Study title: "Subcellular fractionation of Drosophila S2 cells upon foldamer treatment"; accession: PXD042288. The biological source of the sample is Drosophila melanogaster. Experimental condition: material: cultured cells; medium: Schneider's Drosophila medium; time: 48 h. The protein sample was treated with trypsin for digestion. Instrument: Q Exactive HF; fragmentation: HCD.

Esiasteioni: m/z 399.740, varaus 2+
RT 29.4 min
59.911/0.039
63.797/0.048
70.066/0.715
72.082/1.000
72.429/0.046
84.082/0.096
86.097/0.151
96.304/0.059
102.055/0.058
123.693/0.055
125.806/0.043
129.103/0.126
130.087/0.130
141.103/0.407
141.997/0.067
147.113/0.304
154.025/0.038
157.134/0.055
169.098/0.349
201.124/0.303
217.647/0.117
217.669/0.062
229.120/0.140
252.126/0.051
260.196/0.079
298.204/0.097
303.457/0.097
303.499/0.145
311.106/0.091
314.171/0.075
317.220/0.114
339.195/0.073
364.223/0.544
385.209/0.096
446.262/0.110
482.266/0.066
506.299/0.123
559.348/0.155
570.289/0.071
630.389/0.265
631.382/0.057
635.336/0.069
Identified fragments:
* 70.066 = Imm-P
* 72.082 = Imm-V
* 84.082 = Imm-K-NH3
* 86.097 = Imm-L/I
* 102.055 = Imm-E
* 129.103 = y(1)-H2O
* 130.087 = y(1)-NH3
* 141.103 = a(2)
* 147.113 = y(1)
* 169.098 = b(2)
* 314.171 = internal AIE
* 317.220 = y(3)
* 364.223 = y(7)(2+)
* 385.209 = internal AIEA
* 446.262 = y(4)
* 482.266 = b(5)
* 559.348 = y(5)
* 630.389 = y(6)
Proposed peptide: APAIEAVK
Posterior probability: 99%
Calculated mass: 797.4647 Da
Explained intensity: 70%
Protein match: Anon1A4 (Df31, O16043)
Position in protein: 133-140